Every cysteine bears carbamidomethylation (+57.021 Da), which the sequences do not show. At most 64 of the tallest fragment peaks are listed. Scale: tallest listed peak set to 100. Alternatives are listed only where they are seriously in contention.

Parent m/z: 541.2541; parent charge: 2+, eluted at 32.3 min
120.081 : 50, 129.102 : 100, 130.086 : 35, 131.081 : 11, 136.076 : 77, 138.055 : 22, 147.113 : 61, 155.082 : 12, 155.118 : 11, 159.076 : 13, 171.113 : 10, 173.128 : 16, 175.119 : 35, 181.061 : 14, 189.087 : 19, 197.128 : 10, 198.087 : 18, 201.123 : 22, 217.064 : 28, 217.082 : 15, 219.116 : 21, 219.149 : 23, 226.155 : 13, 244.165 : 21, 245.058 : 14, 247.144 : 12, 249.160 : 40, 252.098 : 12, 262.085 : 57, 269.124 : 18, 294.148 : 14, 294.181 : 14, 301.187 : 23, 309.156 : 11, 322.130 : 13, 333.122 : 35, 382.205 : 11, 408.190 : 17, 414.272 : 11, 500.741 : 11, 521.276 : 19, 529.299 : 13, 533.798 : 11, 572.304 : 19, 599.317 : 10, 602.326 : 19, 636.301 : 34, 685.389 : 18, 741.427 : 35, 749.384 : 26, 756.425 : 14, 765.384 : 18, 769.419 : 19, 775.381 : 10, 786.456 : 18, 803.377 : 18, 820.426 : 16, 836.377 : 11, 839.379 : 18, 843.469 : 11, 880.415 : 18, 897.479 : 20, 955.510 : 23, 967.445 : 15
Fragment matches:
ion	m/z
y(1)+	147.113
y(2)+	294.148
y(3)+	408.190
y(4)+	521.276
y(5)+	636.301
y(6)+	749.384
y(7)+	820.426
b(2)+	262.085
b(3)+	333.122
y(1)-H2O+	129.102
y(1)-NH3+	130.086
y(5)-CH4SO+	572.304
y(6)-CH4SO+	685.389
y(7)-CH4SO+	756.425
b(2)-CH4SO+	198.087
b(2)-NH3+	245.058
b(3)-CH4SO+	269.124
b(4)-CH4SO+	382.205
Proposed peptides:
1. M(ox)NALDLNM(ox)K (99%)
Modifications: oxidation on M1 and oxidation on M8; Elemental formula: C43H76N12O16S2; Mass error: -0.7 ppm; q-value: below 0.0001; Protein match: Heme oxygenase 2 (HMOX2, P30519); Species: Homo sapiens; Order not shown by the fragments: M1-N2

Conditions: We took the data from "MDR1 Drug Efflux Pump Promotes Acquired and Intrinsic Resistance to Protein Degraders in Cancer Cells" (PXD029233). Taxonomy: Homo sapiens. Conditions of this sample: strain: SUM159; material: cancer cells; resistance: MZ1-resistant; extract: total proteome. The proteins were cleaved with trypsin. Precursors were fragmented using HCD.